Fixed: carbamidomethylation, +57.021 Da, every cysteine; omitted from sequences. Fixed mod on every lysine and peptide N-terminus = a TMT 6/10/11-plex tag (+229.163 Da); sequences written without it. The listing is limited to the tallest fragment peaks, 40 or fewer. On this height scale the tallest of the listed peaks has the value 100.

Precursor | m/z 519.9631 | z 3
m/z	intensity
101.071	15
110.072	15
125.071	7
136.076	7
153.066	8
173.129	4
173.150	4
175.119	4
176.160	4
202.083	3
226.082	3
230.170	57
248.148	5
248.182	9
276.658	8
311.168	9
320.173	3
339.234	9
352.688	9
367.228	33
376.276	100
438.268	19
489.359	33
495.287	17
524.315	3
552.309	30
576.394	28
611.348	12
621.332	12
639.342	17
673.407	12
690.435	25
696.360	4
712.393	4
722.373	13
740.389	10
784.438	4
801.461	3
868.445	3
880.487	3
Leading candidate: HAGGSTQNSIK 99%
Modified residues: only the fixed ones; Theoretical neutral mass: 1556.8676 Da; Precursor error: -0.1 ppm; Intensity explained: 88%; Bond coverage: 10 of 10; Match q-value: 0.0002; Organism: Homo sapiens; Neutral mass: 1556.867 Da; Termini: one end was not made by the enzyme; Stretches of unproven order: none
What each peak is:
101.071	15	imm(Q)
110.072	15	imm(H)
125.071	7	?
136.076	7	?
153.066	8	?
173.129	4	?
173.150	4	?
175.119	4	?
176.160	4	?
202.083	3	internal NS
226.082	3	?
230.170	57	intact tag
248.148	5	b3 2+
248.182	9	?
276.658	8	b4 2+
311.168	9	b5-H2O 2+
320.173	3	b5 2+
339.234	9	a1
352.688	9	?
367.228	33	b1
376.276	100	y1
438.268	19	b2
489.359	33	y2
495.287	17	b3
524.315	3	a4
552.309	30	b4
576.394	28	y3
611.348	12	a5
621.332	12	b5-H2O
639.342	17	b5
673.407	12	y4-NH3
690.435	25	y4
696.360	4	?
712.393	4	a6
722.373	13	b6-H2O
740.389	10	b6
784.438	4	?
801.461	3	y5-NH3
868.445	3	b7
880.487	3	?

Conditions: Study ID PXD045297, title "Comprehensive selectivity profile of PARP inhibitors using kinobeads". The sample analysed here came from Homo sapiens. Recorded for this sample: material: lysate mix of HEK293, K-562, HepG2 cells and placenta; method: kinobeads pull-down, TMT labelled. The protease here was trypsin.